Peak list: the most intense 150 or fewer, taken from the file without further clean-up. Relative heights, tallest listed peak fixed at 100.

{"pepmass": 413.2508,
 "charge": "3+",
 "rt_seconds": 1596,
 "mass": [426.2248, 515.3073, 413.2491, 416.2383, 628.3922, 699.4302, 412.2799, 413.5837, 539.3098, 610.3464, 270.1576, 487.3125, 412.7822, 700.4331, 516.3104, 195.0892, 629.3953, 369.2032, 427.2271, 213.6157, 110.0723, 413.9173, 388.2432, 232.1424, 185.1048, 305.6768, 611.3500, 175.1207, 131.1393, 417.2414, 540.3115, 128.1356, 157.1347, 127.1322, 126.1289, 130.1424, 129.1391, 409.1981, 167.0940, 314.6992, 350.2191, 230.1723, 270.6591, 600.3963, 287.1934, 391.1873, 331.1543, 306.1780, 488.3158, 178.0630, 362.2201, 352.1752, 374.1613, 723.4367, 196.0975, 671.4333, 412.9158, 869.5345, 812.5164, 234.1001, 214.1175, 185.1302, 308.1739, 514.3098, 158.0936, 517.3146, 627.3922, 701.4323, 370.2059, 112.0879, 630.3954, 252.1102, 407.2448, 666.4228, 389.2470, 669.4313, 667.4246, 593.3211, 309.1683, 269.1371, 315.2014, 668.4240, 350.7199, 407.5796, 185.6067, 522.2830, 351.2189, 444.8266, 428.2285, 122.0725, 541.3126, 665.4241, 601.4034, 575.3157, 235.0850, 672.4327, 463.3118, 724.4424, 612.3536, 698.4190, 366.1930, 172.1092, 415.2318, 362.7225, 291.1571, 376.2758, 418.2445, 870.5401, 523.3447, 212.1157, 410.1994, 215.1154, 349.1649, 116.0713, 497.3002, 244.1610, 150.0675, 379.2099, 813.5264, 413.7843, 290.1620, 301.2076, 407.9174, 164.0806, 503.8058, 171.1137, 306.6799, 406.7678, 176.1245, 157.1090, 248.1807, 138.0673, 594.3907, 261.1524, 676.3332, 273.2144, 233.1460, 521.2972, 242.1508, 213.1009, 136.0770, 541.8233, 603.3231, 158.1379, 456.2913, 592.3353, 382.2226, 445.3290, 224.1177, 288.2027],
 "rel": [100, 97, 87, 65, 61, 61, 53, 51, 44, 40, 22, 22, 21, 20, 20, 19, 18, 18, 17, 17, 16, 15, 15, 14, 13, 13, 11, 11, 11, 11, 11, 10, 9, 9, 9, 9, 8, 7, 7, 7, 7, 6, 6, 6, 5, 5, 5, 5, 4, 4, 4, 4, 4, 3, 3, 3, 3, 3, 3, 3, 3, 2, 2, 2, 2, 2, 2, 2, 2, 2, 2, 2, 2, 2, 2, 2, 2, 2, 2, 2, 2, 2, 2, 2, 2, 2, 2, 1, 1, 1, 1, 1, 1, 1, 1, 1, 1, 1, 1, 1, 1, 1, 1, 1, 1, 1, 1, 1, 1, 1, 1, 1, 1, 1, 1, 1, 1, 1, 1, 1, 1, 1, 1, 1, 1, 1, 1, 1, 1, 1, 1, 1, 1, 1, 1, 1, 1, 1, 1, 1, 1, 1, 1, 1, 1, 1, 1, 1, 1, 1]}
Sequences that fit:
1. [TMT6plex]-GEVLAIGHGR	99%
Modifications: a TMT 6/10/11-plex tag on the N-terminus
Theoretical neutral mass: 1236.7142 Da
Share of listed intensity explained: 87%
Bond coverage: 9 of 9
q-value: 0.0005
Precursor neutral mass: 1236.731 Da
Residues whose order the peaks leave open: none
Ions assigned:
y1	175.1207
y2	232.1424
y3	369.2032
y3(2+)	185.1048
y4	426.2248
y4(2+)	213.6157
y5	539.3098
y5(2+)	270.1576
y6	610.3464
y6(2+)	305.6768
y7	723.4367
y7(2+)	362.2201
b1	287.1934
b2	416.2383
b3	515.3073
b4	628.3922
b5	699.4302
b6	812.5164
b7	869.5345
b8(2+)	503.8058
y1-H2O	157.1090
y1-NH3	158.0936
y2-NH3	215.1154
y3-NH3	352.1752
y4-NH3	409.1981
y5-NH3	522.2830
y6-NH3	593.3211
b3-H2O	497.3002
a2	388.2432
a3	487.3125
a4	600.3963
a5	671.4333
precursor-H2O(3+)	407.2448
precursor(3+)	413.2491
LA-CO internal	157.1347
GH-CO internal	167.0940
IG internal	171.1137
LA internal	185.1302
GH internal	195.0892
AIG internal	242.1508
GHG internal	252.1102
IGH internal	308.1739
AIGH internal	379.2099
immonium H	110.0723
immonium R-NH3	112.0879
intact tag	230.1723
reporter ion	126.1289
reporter ion	127.1322
reporter ion	128.1356
reporter ion	129.1391
reporter ion	130.1424
reporter ion	131.1393
LA-CO internal 13C	158.1379
y1 13C	176.1245
y3(2+) 13C	185.6067
y4(2+) 13C	214.1175
y2 13C	233.1460
y5(2+) 13C	270.6591
y6(2+) 13C	306.1780
y6(2+) 13C2	306.6799
y7(2+) 13C	362.7225
y3 13C	370.2059
a2 13C	389.2470
precursor-H2O(3+) 13C	407.5796
precursor-H2O(3+) 13C2	407.9174
y4-NH3 13C	410.1994
precursor(3+) 13C	413.5837
precursor(3+) 13C2	413.9173
b2 13C	417.2414
b2 13C2	418.2445
y4 13C	427.2271
y4 13C2	428.2285
a3 13C	488.3158
b3 13C	516.3104
b3 13C2	517.3146
y5 13C	540.3115
y5 13C2	541.3126
a4 13C	601.4034
y6 13C	611.3500
y6 13C2	612.3536
b4 13C	629.3953
b4 13C2	630.3954
a5 13C	672.4327
b5 13C	700.4331
b5 13C2	701.4323
y7 13C	724.4424
b6 13C	813.5264
b7 13C	870.5401

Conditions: TMT-labelled peptides; LC-MS/MS with Top10 HCD, isolation window 2, stepped collision energy 45, 60 min gradient. The protein sample was treated with trypsin for digestion. Fragmentation used: HCD.